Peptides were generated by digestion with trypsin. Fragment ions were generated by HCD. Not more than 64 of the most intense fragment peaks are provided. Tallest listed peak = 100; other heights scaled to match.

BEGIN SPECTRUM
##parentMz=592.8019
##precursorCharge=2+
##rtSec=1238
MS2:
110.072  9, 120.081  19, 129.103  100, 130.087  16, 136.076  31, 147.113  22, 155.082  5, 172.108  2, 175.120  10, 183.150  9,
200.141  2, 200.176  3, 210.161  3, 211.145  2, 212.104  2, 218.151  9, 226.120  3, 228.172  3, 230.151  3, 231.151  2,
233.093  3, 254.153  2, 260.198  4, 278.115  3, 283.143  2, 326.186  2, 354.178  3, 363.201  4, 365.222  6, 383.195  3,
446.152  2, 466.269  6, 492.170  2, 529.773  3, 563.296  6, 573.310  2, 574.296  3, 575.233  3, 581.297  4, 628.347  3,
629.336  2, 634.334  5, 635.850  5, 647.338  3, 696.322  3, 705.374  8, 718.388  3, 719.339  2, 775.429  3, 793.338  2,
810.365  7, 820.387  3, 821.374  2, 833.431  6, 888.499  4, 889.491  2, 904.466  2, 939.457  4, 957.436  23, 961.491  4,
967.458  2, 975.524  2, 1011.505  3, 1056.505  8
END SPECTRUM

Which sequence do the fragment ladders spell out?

The precursor has m/z 592.8019 and charge 2+, which gives a neutral mass of 1183.589 Da.

y ladder (C-terminus first), start = water + proton (19.018):
y1 147.113: +128.095 = K
y2 218.151: +71.038 = A
y3 365.222: +147.071 = F
y4 466.269: +101.047 = T
y5 581.297: +115.028 = D
y6 696.322: +115.025 = D
y7 810.365: +114.043 = N
y8 957.436: +147.071 = F
y9 1056.505: +99.069 = V
Final y -> MH+: 128.09 = K

b-ion series, N-terminus onward, starting at 1.007 (a proton):
b2 228.172: +227.165 = a gap consistent with K + V
b(n) 719.339: +491.167 = a gap, left open
b(n) 820.387: +101.048 = T
b(n) 967.458: +147.071 = F
Subtracting water and the last b ion from MH+: 199.13 = a gap consistent with A + K

Matched to KVFNDDTFAK, 1183.587 Da calc.

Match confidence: confident
Explained peaks: 120.081 F immonium, 129.103 y_1-H2O, 130.087 y_1-NH3, 147.113 y_1, 200.141 y_2-H2O, 200.176 a_2, 210.161 b_2-H2O, 211.145 b_2-NH3, 218.151 y_2, 228.172 b_2, 365.222 y_3, 446.152 internal-NDDT, 466.269 y_4, 581.297 y_5, 696.322 y_6, 719.339 b_6, 793.338 y_7-NH3, 810.365 y_7, 820.387 b_7, 939.457 a_8, 957.436 y_8, 967.458 b_8, 1056.505 y_9